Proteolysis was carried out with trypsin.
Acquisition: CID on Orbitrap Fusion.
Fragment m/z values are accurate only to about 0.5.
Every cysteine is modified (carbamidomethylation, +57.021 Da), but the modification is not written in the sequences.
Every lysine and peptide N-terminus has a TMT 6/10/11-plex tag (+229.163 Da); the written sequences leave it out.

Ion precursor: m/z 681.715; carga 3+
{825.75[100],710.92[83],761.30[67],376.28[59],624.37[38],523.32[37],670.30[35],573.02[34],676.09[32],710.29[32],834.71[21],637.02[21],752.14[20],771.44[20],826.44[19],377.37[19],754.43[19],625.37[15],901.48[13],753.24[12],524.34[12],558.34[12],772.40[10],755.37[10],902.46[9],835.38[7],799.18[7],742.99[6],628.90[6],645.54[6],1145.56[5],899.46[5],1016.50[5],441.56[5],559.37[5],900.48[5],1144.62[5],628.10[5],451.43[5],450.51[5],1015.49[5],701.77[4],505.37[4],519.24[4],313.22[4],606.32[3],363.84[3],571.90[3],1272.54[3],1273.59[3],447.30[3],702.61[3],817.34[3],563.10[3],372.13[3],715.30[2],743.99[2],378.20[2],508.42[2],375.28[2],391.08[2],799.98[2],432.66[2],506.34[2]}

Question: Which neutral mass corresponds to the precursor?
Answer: Multiplying (m/z − 1.00728) by 3 gives a neutral mass of 2042.123 Da.

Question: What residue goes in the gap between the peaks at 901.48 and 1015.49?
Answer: The match is asparagine (N): gap 114.01, residue mass 114.04.

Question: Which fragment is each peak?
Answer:
m/z 376.28: y1
m/z 523.32: y2
m/z 624.37: y3
m/z 771.44: y4
m/z 899.46: y5
m/z 571.90: y7 2+
m/z 645.54: y8 2+
m/z 558.34: b3
m/z 754.43: b5
m/z 901.48: b6
m/z 451.43: b6 2+
m/z 1015.49: b7
m/z 508.42: b7 2+
m/z 1144.62: b8
m/z 573.02: b8 2+
m/z 637.02: b9 2+
m/z 710.29: b10 2+
m/z 761.30: b11 2+
m/z 834.71: b12 2+
m/z 505.37: y2-H2O
m/z 606.32: y3-H2O
m/z 752.14: b11-H2O 2+
m/z 825.75: b12-H2O 2+
m/z 676.09: prec-H2O 3+
m/z 377.37: y1 iso1
m/z 524.34: y2 iso1
m/z 559.37: b3 iso1
m/z 625.37: y3 iso1
m/z 755.37: b5 iso1
m/z 772.40: y4 iso1
m/z 902.46: b6 iso1

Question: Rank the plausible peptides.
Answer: TLNPVFNEQFTFK
Confidence: very strong, 99%

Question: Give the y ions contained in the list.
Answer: y1, y2, y3, y4, y5, y7 and y8.